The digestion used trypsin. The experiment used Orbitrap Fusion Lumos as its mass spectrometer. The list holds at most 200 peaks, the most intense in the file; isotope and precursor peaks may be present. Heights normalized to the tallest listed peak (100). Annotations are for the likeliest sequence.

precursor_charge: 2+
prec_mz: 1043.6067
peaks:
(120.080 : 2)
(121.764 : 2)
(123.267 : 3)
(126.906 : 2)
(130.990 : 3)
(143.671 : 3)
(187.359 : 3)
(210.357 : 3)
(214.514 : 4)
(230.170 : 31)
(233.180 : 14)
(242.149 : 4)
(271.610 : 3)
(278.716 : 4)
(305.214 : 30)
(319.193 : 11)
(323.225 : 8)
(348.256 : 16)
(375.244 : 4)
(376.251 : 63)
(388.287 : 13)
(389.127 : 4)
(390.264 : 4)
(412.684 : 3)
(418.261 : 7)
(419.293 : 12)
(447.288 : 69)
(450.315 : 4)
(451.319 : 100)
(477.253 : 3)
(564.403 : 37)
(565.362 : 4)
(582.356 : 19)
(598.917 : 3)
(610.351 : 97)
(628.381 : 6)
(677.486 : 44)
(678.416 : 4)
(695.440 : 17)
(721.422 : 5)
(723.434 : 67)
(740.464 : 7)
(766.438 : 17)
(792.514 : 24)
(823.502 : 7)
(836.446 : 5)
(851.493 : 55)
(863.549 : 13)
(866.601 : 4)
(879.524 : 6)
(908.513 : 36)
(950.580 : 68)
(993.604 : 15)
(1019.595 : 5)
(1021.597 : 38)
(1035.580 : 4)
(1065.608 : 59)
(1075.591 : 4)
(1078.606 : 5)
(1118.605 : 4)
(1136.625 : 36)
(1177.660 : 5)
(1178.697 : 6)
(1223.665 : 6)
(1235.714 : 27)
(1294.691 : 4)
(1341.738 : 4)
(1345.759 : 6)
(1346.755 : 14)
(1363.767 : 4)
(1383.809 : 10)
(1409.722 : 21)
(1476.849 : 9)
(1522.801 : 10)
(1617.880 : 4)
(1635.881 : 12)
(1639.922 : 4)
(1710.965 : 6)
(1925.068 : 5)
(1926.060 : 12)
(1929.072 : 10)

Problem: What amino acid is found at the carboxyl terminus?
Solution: Lysine (K).

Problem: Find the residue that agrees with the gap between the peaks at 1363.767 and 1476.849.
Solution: For a gap of 113.082, the match is leucine or isoleucine (L/I), with residue mass 113.084.

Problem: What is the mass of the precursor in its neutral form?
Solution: Mass (neutral) 2085.199 Da, computed as (m/z − 1.00728) × 2.

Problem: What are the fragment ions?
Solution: internal-LQ at 242.149, tag ion at 305.214, a1 at 348.256, b1 at 376.251, internal-N[Deamidated]SAD at 389.127, a2 at 419.293, b2 at 447.288, y1 at 451.319, y2 at 564.403, a3 at 582.356, b3 at 610.351, y3 at 677.486, a4 at 695.440, b4 at 723.434, y4 at 792.514, a5 at 823.502, b5 at 851.493, y5 at 863.549, b6 at 908.513, y6 at 950.580, a7 at 993.604, b7 at 1021.597, y7 at 1065.608, b8-H2O at 1118.605, b8 at 1136.625, y8 at 1178.697, b9 at 1223.665, y9 at 1235.714, b10 at 1294.691, y10-H2O at 1345.759, y10-NH3 at 1346.755, y10 at 1363.767, b11 at 1409.722, y11 at 1476.849, b12 at 1522.801, b13-H2O at 1617.880, b13 at 1635.881, y12 at 1639.922, y13 at 1710.965

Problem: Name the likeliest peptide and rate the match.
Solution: [TMTpro]-AAYLQGLN[Deamidated]SADLLK[TMTpro], probability 99%

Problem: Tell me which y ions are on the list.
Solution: y1, y2, y3, y4, y5, y6, y7, y8, y9, y10, y11, y12 and y13.